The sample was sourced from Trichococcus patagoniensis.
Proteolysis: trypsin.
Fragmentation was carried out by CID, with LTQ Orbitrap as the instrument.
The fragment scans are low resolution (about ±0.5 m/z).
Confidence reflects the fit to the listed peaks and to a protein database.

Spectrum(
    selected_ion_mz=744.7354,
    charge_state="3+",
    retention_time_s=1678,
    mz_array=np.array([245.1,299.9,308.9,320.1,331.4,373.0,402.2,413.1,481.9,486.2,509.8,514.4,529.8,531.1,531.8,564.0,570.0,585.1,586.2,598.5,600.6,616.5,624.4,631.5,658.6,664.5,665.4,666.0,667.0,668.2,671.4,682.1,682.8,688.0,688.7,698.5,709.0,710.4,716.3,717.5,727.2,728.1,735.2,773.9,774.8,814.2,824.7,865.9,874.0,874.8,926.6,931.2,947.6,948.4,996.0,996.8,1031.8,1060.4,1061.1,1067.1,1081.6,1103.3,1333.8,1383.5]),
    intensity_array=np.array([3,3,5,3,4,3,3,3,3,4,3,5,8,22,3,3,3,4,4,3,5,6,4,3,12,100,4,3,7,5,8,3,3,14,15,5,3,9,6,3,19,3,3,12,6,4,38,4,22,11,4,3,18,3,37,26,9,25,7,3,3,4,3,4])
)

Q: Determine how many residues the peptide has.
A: It has 22 residues.

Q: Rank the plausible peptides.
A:
1) IGAPFVTGASVEGTVEKQGKEK - almost certain

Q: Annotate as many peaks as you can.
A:
- 486.2: b5
- 664.5: y19 3+
- 688.0: y20 3+
- 773.9: y15 2+
- 824.7: y16 2+
- 874.0: y17 2+
- 947.6: y18 2+
- 996.0: y19 2+
- 1031.8: y20 2+
- 1060.4: y21 2+

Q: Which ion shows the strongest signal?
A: m/z 664.5 is due to y19 3+, that is, the last 19 residues (PFVTGASVEGTVEKQGKEK), charge 3+.